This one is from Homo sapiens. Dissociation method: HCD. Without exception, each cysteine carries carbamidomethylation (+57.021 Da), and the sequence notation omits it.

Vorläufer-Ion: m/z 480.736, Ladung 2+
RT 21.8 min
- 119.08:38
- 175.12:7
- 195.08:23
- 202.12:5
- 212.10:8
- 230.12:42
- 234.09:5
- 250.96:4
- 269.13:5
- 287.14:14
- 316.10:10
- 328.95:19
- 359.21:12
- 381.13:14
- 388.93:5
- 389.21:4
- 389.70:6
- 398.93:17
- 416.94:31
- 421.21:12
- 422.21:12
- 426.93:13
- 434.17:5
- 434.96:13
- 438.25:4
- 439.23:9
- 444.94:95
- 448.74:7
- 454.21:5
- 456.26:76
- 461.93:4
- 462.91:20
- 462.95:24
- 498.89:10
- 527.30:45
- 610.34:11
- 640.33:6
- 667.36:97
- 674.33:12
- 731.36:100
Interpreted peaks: 175.12 y1, 202.12 a2, 212.10 b2-H2O, 230.12 b2, 269.13 b3-H2O, 287.14 b3, 359.21 y3, 421.21 y8-H2O 2+, 434.17 b4, 438.25 y4-H2O, 439.23 y4-NH3, 448.74 p-CH4SO 2+, 456.26 y4, 527.30 y5, 610.34 y6-CH4SO, 667.36 y7-CH4SO, 674.33 y6, 731.36 y7
Candidate: TQGM[+15.9949]APPSR
ID confidence: firm
Monoisotopic mass: 959.4495 Da; Share of listed intensity explained: 55%; Backbone bonds with an ion: 6 of 8